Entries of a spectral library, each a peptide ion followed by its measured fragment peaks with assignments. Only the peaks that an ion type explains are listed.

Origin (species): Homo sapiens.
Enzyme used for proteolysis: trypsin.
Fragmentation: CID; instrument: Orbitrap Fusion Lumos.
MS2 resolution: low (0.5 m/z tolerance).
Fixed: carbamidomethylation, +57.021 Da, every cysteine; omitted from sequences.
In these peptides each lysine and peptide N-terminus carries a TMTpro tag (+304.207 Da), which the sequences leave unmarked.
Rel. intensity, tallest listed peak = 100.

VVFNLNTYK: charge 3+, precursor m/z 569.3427
439.4 | 4.6 [b(5)++]
451.4 | 12.9 [y(1)]
452.3 | 1.7 [y(1) isotope]
496.4 | 2.0 [b(6)++]
529.1 | 2.3 [y(6)++]
547.0 | 22.3 [b(7)++]
563.4 | 100.0 [precursor-H2O+++]
614.4 | 7.8 [y(2)]
619.5 | 16.3 [b(8)-H2O++]
628.5 | 7.0 [b(8)++]
764.5 | 3.0 [b(4)]
877.7 | 2.3 [b(5)]
ID confidence: near certain

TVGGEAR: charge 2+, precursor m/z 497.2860
175.3 | 6.6 [y(1)]
229.3 | 4.9 [y(2)-NH3]
246.4 | 62.1 [y(2)]
406.4 | 6.0 [b(1)]
488.6 | 29.2 [precursor-H2O++]
505.4 | 3.9 [b(2)]
562.4 | 2.2 [b(3)]
588.4 | 5.6 [y(6)]
619.4 | 3.7 [b(4)]
720.4 | 5.8 [a(5)]
748.5 | 100.0 [b(5)]
819.6 | 12.7 [b(6)]
ID confidence: very likely

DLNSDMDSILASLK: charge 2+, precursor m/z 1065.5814
420.3 | 21.8 [b(1)]
451.5 | 43.8 [y(1)]
533.4 | 9.2 [b(2)]
564.6 | 27.4 [y(2)]
647.5 | 16.3 [b(3)]
651.5 | 67.5 [y(3)]
722.5 | 33.5 [y(4)]
723.5 | 5.9 [y(4) isotope]
734.4 | 10.8 [b(4)]
835.5 | 36.3 [y(5)]
836.7 | 6.8 [y(5) isotope]
849.3 | 63.3 [b(5)]
850.4 | 4.9 [b(5) isotope]
948.6 | 6.2 [y(6)]
980.4 | 14.6 [b(6)]
1035.7 | 100.0 [y(7)]
1056.9 | 50.7 [precursor-H2O++]
1095.5 | 87.5 [b(7)]
1096.5 | 18.2 [b(7) isotope]
1150.9 | 6.9 [y(8)]
1182.4 | 16.5 [b(8)]
1267.5 | 6.1 [a(9)]
1277.7 | 29.6 [b(9)-H2O]
1281.7 | 38.3 [y(9)]
1295.7 | 27.3 [b(9)]
1296.6 | 13.1 [b(9) isotope]
1408.7 | 45.9 [b(10)]
1409.5 | 11.2 [b(10) isotope]
1479.8 | 52.6 [b(11)]
1480.9 | 6.8 [b(11) isotope]
1483.9 | 16.9 [y(11)]
1548.7 | 8.1 [b(12)-H2O]
1549.5 | 5.8 [b(12)-H2O isotope]
1566.7 | 18.2 [b(12)]
1567.7 | 7.0 [b(12) isotope]
1597.7 | 5.4 [y(12)]
1661.8 | 33.3 [b(13)-H2O]
1679.9 | 12.7 [b(13)]
1710.9 | 29.0 [y(13)]
1711.7 | 9.4 [y(13) isotope]
ID confidence: near certain